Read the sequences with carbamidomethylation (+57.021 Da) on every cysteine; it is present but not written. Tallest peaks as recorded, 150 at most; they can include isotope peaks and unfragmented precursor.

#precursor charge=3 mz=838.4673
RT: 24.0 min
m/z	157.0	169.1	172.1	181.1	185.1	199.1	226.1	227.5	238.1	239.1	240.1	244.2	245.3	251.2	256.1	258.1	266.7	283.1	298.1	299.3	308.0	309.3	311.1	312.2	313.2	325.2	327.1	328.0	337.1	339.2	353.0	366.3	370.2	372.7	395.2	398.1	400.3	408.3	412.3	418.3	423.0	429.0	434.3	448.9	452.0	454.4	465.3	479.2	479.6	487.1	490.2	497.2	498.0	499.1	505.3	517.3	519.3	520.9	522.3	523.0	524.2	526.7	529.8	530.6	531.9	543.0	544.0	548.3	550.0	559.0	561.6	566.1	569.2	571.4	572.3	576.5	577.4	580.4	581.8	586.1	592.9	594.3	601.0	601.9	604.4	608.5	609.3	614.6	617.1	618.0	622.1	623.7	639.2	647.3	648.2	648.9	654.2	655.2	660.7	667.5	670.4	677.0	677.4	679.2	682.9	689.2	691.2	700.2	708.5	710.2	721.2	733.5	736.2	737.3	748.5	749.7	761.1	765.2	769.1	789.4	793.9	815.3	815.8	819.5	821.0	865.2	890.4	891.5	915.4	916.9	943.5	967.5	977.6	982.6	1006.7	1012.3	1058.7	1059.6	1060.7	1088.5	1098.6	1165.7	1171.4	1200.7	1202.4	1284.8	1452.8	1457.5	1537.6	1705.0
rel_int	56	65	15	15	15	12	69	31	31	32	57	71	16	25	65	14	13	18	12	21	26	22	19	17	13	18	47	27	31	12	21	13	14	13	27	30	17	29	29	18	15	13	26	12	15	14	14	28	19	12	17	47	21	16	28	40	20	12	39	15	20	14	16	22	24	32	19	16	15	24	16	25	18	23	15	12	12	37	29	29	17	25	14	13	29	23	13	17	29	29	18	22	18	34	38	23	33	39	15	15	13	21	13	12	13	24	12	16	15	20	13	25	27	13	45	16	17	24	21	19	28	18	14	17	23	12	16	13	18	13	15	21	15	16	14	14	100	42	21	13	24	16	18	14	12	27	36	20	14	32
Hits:
1. SPAAAPAPAKAEPAPKPAAAPAPAPAPK: 90%
Elemental formula: C115H185N31O32
Error: -0.0 ppm
Matched intensity: 19%
Species: Chlamydomonas reinhardtii
Residues the ladder does not order: S1-P2, A5-E12, P13-K16, P17-A19, P21-A22, P23-A24, P25-A26, P27-K28
Matched peaks:
- a2, 157.0
- b2, 185.1
- y2, 244.2
- b3, 256.1
- b4, 327.1
- a5, 370.2
- y4, 412.3
- y5-H2O, 465.3
- b12++, 531.9
- b7-H2O, 548.3
- y6, 580.4
- y8, 748.5
- y9, 819.5
- y10 or y19++, 890.4
- y11-H2O, 943.5
- b22++, 967.5
- y12, 1058.7
- y12 13C, 1059.6

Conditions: Sampled organism(s): Chlamydomonas reinhardtii. Sample details: material: cells; genotype: expressing Venus-3xFLAG-tagged chloroplast protein; treatment: anti-FLAG affinity purification; medium: TP medium, air bubbling, 150 umol photons m-2 s-1 light; extract: FLAG pull-down eluate, in-gel tryptic digest. Protein cleavage by trypsin. Mass spectrometer: Orbitrap Fusion Lumos. Fragment tolerance: 0.5 m/z.